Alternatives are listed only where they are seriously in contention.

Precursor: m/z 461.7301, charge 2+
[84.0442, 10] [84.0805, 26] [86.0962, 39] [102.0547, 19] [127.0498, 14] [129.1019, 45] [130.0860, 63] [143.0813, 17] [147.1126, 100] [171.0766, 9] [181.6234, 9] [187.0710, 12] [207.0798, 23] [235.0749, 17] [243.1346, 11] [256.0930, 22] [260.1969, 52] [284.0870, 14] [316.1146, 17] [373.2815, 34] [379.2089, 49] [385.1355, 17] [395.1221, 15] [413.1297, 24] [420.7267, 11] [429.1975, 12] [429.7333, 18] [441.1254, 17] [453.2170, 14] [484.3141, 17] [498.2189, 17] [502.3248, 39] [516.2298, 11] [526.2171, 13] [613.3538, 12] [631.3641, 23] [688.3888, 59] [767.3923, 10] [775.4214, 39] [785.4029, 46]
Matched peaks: 147.1126 (y1), 130.0860 (y1-NH3), 688.3888 (y6), 260.1969 (y2), 379.2089 (y7-H2O 2+), 129.1019 (y1-H2O), 775.4214 (y7), 502.3248 (y4), 86.0962 (imm L/I), 373.2815 (y3), 84.0805 (imm K-NH3), 207.0798 (a2), 631.3641 (y5), 102.0547 (imm E), 429.7333 (precursor-CH4SO 2+), 316.1146 (int GEE), 235.0749 (b2), 484.3141 (y4-H2O), 453.2170 (precursor-NH3 2+), 187.0710 (int GE), 613.3538 (y5-H2O), 429.1975 (int GEEL), 243.1346 (int EL), 84.0442 (imm E-H2O), 171.0766 (b2-CH4SO)
Possible sequences:
1. M[Oxidation]SGEELLK (prob. 99%)
Formula: C38H67N9O15S
Mass error: -2.3 ppm
Matched intensity: 75%
Cleavages seen: 7 of 7
Precursor neutral mass: 921.446 Da

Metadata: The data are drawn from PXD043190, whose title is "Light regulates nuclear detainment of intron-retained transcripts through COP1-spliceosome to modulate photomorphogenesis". The sample material stems from Arabidopsis thaliana. Conditions of this sample: genotype: DCS2 overexpression (YFP tag); treatment: immunoprecipitation bait DCS2 (YFP tag). Proteins were proteolysed with trypsin. Fragment spectra were generated by HCD and measured on Orbitrap Fusion.